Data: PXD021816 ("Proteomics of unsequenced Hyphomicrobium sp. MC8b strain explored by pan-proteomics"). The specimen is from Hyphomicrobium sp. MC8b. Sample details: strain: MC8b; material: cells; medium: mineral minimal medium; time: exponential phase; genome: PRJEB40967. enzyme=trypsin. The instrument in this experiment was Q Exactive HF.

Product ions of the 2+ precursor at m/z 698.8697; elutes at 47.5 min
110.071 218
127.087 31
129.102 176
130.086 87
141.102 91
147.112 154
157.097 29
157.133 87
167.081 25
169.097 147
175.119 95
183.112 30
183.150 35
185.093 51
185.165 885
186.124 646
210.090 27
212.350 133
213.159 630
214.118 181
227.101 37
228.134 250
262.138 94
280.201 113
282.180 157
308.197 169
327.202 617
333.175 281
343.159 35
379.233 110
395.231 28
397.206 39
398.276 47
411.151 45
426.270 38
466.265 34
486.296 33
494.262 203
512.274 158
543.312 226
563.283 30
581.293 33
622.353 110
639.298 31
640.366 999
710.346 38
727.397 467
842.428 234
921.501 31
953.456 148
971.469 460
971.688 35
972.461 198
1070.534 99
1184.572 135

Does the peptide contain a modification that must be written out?
No.

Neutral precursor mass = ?
(m/z − 1.00728) × 2 = 1395.725 Da.

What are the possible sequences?
VLNVEDSPPVAEK
Posterior probability: 0.99

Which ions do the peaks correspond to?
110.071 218 ?
127.087 31 ?
129.102 176 y1-H2O
130.086 87 y1-NH3
141.102 91 ?
147.112 154 y1
157.097 29 internal SP-CO
157.133 87 ?
167.081 25 internal SP-H2O
169.097 147 ?
175.119 95 ?
183.112 30 ?
183.150 35 ?
185.093 51 internal SP
185.165 885 a2
186.124 646 internal NV-CO
210.090 27 ?
212.350 133 ?
213.159 630 b2
214.118 181 internal NV
227.101 37 ?
228.134 250 internal LN
262.138 94 ?
280.201 113 ?
282.180 157 ?
308.197 169 ?
327.202 617 b3
333.175 281 ?
343.159 35 internal NVE
379.233 110 ?
395.231 28 ?
397.206 39 internal PVAE
398.276 47 a4
411.151 45 ?
426.270 38 b4
466.265 34 ?
486.296 33 ?
494.262 203 internal PPVAE
512.274 158 ?
543.312 226 y5
563.283 30 ?
581.293 33 ?
622.353 110 y6-H2O
639.298 31 ?
640.366 999 y6
710.346 38 ?
727.397 467 y7
842.428 234 y8
921.501 31 ?
953.456 148 y9-H2O
971.469 460 y9
971.688 35 ?
972.461 198 ?
1070.534 99 y10
1184.572 135 y11

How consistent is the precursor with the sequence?
The error is +0.2 ppm, given a calculated m/z of 698.8696.

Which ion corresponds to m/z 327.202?
At m/z 327.202 the ion is b3, which denotes the first 3 residues (VLN), charge 1+.

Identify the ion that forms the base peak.
Ion y6 is the peak at m/z 640.366: the last 6 residues (PPVAEK), charge 1+.

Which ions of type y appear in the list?
y1, y5, y6, y7, y8, y9, y10 and y11.